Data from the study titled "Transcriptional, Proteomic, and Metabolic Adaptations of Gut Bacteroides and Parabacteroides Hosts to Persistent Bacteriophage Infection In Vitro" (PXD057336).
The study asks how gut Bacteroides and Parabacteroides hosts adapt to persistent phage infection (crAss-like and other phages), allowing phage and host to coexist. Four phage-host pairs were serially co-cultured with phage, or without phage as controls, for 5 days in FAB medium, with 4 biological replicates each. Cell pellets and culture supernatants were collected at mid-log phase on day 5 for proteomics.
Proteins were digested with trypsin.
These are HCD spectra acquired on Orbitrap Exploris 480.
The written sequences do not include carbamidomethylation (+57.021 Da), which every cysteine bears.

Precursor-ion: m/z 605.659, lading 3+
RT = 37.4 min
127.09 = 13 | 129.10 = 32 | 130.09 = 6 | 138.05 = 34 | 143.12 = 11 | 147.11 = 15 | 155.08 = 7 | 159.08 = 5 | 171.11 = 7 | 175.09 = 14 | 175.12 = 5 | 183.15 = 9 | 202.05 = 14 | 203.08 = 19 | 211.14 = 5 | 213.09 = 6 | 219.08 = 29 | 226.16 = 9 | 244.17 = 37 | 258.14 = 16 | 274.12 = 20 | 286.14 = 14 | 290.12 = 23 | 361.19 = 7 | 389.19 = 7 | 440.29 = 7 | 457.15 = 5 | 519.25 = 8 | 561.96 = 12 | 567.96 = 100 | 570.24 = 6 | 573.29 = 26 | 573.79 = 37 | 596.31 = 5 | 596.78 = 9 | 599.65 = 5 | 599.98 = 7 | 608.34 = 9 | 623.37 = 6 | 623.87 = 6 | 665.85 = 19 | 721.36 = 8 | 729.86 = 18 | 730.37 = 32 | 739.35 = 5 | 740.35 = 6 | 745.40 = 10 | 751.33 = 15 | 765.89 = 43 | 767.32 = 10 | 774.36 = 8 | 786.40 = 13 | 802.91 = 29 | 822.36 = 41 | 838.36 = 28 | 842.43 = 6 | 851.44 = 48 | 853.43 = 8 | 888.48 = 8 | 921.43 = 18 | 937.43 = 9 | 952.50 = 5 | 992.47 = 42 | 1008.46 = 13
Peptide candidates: {"LPDEDKKEEYKPVPK": "90%"}
Mods: none
Chemical formula: C82H131N19O27
Monoisotopic mass: 1813.9462 Da
Matched intensity: 34%
Backbone bonds with an ion: 7 of 14
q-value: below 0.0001
Assigned peaks: 567.96 y14+++ | 851.44 y14++ | 244.17 y2+ | 129.10 y1-H2O+ | 802.91 y13++ | 147.11 y1+ | 786.40 b13++ | 745.40 y12++ | 183.15 a2+ | 226.16 y2-H2O+ | 599.98 precursor-NH3+++ | 440.29 y4+ | 570.24 b5+ | 623.87 y10++ isotope | 623.37 y10++ | 130.09 y1-NH3+ | 842.43 y14-H2O++ | 211.14 b2+ | 599.65 precursor-H2O+++
Apparently also in the isolation window: AM(ox)AVASEQEMK [z=2] - 219.08 b2+ | 290.12 b3+ | 389.19 b4+ | 751.33 y6+ | 822.36 y7+ | 921.43 y8+ | 992.47 y9+